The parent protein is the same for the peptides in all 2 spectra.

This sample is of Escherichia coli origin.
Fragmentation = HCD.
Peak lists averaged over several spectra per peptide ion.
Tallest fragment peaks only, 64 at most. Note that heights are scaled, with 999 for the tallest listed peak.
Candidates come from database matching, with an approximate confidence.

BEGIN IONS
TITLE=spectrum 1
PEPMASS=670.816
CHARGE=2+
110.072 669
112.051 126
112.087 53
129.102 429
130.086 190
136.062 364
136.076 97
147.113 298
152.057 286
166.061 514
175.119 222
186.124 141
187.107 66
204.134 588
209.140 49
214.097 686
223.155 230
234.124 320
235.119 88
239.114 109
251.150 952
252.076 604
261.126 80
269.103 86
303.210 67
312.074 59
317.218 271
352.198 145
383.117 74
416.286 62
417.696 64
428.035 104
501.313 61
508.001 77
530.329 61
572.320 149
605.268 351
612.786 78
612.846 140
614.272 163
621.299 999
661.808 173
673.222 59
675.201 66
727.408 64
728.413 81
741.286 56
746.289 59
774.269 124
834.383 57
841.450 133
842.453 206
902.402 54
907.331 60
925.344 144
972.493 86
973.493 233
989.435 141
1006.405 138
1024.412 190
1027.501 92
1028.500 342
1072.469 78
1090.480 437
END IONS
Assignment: IHTSY[Phospho]ENVLGK (99%)
Labelled peaks: 147.113 y1, 204.134 y2, 317.218 y3, 416.286 y4, 530.329 y5, 902.402 y7, 989.435 y8, 1090.480 y9, 614.272 y10^2+, 251.150 b2, 352.198 b3, 925.344 b7, 1024.412 b8, 129.102 y1-H2O, 130.086 y1-NH3, 186.124 y2-H2O, 187.107 y2-NH3, 1072.469 y9-H2O, 605.268 y10-H2O^2+, 907.331 b7-H2O, 1006.405 b8-H2O, 223.155 a2, 661.808 p-H2O^2+, 239.114 HT internal, 110.072 H immonium, 136.076 Y immonium

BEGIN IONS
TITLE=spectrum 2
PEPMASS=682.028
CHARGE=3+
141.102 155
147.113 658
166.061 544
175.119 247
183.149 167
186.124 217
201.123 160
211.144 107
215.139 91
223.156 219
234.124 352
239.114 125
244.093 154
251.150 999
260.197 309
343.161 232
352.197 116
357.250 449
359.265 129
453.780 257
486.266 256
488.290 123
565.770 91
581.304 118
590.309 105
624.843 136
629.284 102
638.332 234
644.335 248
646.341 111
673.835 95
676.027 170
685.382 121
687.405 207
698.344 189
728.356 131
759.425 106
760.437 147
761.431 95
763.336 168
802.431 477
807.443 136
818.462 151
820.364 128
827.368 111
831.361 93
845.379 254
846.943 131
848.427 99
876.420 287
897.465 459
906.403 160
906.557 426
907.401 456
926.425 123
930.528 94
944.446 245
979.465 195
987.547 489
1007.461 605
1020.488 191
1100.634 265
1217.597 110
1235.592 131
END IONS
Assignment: IHTSYENVLGKN[Deamidated]NVDVIK (95%); alternatively IHTSYENVLGKNN[Deamidated]VDVIK (5%)
Labelled peaks (first sequence): 147.113 y1, 260.197 y2, 359.265 y3, 687.405 y6, 802.431 y7, 930.528 y8, 987.547 y9, 1100.634 y10, 846.943 y15^2+, 897.465 y16^2+, 644.335 y17^3+, 251.150 b2, 352.197 b3, 845.379 b7, 944.446 b8, 827.368 b7-H2O, 223.156 a2, 676.027 p-H2O^3+, 343.161 ENV internal

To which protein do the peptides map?
Glutathione reductase (gor, P06715).

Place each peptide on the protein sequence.
IHTSYENVLGK (95-105), IHTSYENVLGKNNVDVIK (95-112).

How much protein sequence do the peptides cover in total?
Sequence coverage: 18/450 residues, 4%.